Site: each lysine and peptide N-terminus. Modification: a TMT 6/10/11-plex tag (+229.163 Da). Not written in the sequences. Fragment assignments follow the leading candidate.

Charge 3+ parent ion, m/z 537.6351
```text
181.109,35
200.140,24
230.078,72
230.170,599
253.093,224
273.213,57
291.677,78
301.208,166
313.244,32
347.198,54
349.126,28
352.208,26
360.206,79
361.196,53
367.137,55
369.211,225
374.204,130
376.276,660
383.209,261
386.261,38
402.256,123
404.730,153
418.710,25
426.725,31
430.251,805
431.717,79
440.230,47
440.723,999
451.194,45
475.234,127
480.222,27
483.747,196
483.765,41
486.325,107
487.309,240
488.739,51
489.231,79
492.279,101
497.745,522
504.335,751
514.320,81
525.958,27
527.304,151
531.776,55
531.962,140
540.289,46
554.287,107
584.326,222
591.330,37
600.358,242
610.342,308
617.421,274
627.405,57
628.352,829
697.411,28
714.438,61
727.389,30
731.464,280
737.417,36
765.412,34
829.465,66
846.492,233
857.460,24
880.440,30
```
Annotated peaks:
230.078 int(DN)
230.170 intact tag
253.093 int(HD)
273.213 a1
301.208 b1
367.137 int(HDN)
374.204 b5-H2O^2
376.276 y1
383.209 b5^2
402.256 a2
430.251 b2
431.717 b6-H2O^2
440.723 b6^2
451.194 int(PTHD)
480.222 int(HDNL)
483.765 y6-NH3^2
486.325 y2-H2O
487.309 y2-NH3
488.739 b7-H2O^2
489.231 b7-NH3^2
492.279 y6^2
497.745 b7^2
504.335 y2
527.304 b3
531.962 parent-NH3^3
554.287 b8^2
591.330 y8^2
600.358 a4
610.342 b4-H2O
617.421 y3
628.352 b4
714.438 y4-NH3
731.464 y4
737.417 a5
765.412 b5
829.465 y5-NH3
846.492 y5
880.440 b6
Assignment: AEPTHDNLQK
Estimated confidence: 0.99
Not ruled out: n/a
Precursor error: +0.3 ppm; Neutral mass: 1609.883 Da; Order not shown by the fragments: none

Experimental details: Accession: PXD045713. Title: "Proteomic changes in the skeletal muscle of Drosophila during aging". The sample material stems from Drosophila melanogaster. Protease used: trypsin. Instrument: Orbitrap Fusion, HCD.